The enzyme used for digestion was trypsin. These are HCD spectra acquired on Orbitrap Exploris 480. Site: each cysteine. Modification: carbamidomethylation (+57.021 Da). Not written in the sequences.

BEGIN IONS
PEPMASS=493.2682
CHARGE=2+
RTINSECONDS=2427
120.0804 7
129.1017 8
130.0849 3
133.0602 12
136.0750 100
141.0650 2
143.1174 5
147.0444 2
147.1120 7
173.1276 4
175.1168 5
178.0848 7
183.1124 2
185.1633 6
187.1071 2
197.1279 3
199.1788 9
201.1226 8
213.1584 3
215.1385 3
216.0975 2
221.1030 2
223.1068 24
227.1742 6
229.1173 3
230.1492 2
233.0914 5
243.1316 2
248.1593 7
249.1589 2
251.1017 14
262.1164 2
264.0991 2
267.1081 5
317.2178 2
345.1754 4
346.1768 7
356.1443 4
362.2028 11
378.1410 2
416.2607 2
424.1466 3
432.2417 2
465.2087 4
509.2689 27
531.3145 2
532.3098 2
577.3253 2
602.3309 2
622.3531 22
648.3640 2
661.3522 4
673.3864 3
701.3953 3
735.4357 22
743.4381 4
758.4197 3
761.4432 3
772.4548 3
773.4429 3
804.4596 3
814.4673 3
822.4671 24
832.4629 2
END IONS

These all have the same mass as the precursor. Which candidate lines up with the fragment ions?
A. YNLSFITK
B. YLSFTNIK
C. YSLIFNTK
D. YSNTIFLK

Option C.

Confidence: strong, 90%
Labelled peaks: 120.0804 imm(F), 129.1017 y1-H2O, 130.0849 y1-NH3, 136.0750 imm(Y), 147.1120 y1, 173.1276 int. SL-CO, 183.1124 int. SL-H2O, 199.1788 int. LI-CO, 201.1226 int. SL, 216.0975 int. NT, 223.1068 a2, 227.1742 int. LI, 230.1492 y2-H2O, 233.0914 b2-H2O, 248.1593 y2, 251.1017 b2, 262.1164 int. FN, 345.1754 y3-NH3, 346.1768 b3-H2O, 362.2028 y3, 509.2689 y4, 622.3531 y5, 735.4357 y6, 804.4596 y7-H2O, 822.4671 y7